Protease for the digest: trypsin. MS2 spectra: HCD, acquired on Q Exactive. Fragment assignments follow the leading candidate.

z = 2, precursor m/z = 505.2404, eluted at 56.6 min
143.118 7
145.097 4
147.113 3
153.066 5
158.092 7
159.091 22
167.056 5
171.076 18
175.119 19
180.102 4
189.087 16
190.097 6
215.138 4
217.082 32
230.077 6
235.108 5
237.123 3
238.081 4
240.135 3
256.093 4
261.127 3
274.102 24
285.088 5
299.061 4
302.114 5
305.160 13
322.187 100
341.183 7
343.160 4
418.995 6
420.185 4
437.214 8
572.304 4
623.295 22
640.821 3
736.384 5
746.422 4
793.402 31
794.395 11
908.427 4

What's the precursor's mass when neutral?
Computed: 1008.466 Da. Method: (m/z − 1.00728) × 2.

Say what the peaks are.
[(158.092, "y1-17"), (159.091, "immonium W"), (175.119, "y1"), (189.087, "a2"), (217.082, "b2"), (256.093, "b3-18"), (274.102, "b3"), (302.114, "int(WD)"), (305.160, "y2-17"), (322.187, "y2"), (420.185, "y3-17"), (437.214, "y3"), (623.295, "y4"), (736.384, "y5"), (793.402, "y6"), (908.427, "y7")]

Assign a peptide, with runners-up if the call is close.
TDGLWDFR
Probability correct: 99%

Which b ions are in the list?
b2 and b3.